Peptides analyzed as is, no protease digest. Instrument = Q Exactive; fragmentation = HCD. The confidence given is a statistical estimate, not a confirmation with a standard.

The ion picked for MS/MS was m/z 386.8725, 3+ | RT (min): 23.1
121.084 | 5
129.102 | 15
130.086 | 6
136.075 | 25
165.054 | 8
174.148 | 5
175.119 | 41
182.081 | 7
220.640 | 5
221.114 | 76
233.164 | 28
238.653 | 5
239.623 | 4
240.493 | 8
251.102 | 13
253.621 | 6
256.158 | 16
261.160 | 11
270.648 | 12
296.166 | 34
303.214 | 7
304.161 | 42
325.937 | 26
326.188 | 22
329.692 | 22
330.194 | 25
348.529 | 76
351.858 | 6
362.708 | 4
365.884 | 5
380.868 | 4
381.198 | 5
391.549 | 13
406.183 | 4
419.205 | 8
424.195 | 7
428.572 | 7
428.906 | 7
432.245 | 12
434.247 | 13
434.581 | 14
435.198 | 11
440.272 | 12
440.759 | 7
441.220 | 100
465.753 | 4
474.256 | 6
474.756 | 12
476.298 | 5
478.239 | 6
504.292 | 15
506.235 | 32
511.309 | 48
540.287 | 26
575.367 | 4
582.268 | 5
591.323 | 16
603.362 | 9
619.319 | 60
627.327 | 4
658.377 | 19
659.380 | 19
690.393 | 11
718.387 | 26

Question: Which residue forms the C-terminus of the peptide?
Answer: R = arginine.

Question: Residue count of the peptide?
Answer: Peptide length = 9 residues.

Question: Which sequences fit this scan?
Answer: DYRALVHER
Assignment confidence: 99%

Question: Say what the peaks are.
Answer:
136.075,imm(Y)
175.119,y1
221.114,y3^2
251.102,a2
253.621,b4^2
270.648,y4^2
304.161,y2
348.529,y8^3
362.708,y6^2
380.868,precursor-18^3
381.198,precursor-17^3
424.195,y3-17
432.245,y7-17^2
435.198,b3
440.759,y7^2
441.220,y3
478.239,a4
504.292,internal-YRAL
506.235,b4
540.287,y4
591.323,a5
619.319,b5
690.393,a6
718.387,b6